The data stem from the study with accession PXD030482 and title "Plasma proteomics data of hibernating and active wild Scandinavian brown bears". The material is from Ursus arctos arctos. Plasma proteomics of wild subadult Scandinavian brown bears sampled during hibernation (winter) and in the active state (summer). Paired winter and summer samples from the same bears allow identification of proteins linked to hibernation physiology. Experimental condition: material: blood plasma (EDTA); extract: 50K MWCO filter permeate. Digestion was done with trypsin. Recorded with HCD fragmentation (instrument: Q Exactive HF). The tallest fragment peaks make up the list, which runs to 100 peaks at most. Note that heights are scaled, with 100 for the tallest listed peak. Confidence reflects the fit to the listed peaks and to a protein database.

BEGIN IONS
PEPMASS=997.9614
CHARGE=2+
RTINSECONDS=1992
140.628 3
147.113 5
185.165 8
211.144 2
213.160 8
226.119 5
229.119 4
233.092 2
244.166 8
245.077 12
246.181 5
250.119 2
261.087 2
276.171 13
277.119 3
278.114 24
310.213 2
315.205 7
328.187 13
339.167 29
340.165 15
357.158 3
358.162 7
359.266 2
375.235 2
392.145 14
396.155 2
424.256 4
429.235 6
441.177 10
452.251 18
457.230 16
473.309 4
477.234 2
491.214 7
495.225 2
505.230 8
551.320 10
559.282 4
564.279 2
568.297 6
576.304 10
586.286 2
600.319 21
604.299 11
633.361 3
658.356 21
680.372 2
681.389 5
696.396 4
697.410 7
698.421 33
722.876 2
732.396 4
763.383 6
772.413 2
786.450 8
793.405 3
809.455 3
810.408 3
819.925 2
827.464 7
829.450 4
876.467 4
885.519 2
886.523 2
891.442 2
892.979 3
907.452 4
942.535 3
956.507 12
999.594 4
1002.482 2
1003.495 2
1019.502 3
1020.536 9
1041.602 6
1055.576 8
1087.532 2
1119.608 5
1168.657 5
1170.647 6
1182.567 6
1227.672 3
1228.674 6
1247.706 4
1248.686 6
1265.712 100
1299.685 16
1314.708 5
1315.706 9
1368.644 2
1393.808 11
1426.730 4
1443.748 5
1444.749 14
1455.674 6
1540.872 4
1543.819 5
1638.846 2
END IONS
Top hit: YNYVSWYQQYPGMAPK, 90%
Modified residues: none | Chemical formula: C95H127N21O25S | Bonds covered: 12 of 15 | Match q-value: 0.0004 | Neutral mass: 1993.908 Da | Order taken from the database: Y1-N2, P11-M13
Peak labels: 147.113 = y1; 244.166 = y2; 250.119 = a2; 261.087 = b2-NH3; 278.114 = b2; 315.205 = y3; 441.177 = b3; 600.319 = y6; 763.383 = y7; 891.442 = y8; 1002.482 = y9-NH3; 1019.502 = y9; 1182.567 = y10; 1368.644 = y11; 1455.674 = y12